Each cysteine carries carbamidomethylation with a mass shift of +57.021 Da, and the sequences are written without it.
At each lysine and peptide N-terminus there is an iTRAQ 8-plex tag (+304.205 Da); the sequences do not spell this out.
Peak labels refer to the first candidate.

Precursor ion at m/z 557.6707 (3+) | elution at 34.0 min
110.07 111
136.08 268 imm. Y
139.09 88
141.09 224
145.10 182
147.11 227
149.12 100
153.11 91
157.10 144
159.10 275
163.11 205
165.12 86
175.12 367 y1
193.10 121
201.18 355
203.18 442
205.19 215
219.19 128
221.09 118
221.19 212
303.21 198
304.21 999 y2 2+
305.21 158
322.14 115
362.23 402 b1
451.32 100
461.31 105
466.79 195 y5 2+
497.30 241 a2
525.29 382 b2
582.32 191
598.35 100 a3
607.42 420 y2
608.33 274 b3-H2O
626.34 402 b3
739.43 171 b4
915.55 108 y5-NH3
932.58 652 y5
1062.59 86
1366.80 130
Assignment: GYTIPLDKR [confident]
Modified residues: only the fixed ones
Formula: C62[13C]14H127N19[15N]2O20
Calculated mass: 1669.9977 Da
Error: -4.4 ppm
Share of listed intensity explained: 53%
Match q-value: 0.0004
Neutral mass: 1669.990 Da
Order taken from the database: P5-D7

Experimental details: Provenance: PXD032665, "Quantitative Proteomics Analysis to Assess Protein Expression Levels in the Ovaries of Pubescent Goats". Biological source: Capra hircus. Recorded for this sample: strain: Anhui white goat; material: ovary; itraq mix: prepubertal and pubertal ovaries. The proteins underwent trypsin digestion. The peptides were measured on Q Exactive HF.